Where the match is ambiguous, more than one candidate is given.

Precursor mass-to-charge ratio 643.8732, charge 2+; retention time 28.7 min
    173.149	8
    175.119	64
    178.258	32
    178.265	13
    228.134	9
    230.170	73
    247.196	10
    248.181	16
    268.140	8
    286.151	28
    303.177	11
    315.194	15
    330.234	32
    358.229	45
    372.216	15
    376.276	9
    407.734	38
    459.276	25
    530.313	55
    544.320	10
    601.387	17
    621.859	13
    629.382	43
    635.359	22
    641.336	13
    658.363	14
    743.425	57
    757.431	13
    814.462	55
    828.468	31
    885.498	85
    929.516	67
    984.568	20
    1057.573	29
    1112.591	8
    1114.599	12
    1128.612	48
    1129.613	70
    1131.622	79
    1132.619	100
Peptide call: [TMT6plex]-QTAVNAAVQR
Probability: 99%
Formula: C51[13C]4H96N17[15N]O17; Monoisotopic mass: 1285.7305 Da; Cleavages seen: 9 of 9; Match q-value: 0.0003; Order not fixed by the main ion series: none
Matched peaks: 175.119 y1, 228.134 int(VQ), 230.170 whole tag, 286.151 y2-NH3, 303.177 y2, 330.234 a1, 358.229 b1, 459.276 b2, 530.313 b3, 544.320 y5, 601.387 a4, 629.382 b4, 635.359 parent-NH3++, 641.336 y6-NH3, 658.363 y6, 743.425 b5, 757.431 y7, 814.462 b6, 828.468 y8, 885.498 b7, 929.516 y9, 984.568 b8

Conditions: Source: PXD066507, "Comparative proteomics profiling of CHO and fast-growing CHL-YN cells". Organism(s): Cricetulus griseus. The sample: tmt channels: CHO-K1-IgG cells, CHL-YN-IgG cells, lung tissue (triplicates); fraction: 23. For digestion, trypsin was used. The measurements used Orbitrap Fusion Lumos as the mass spectrometer and HCD for fragmentation.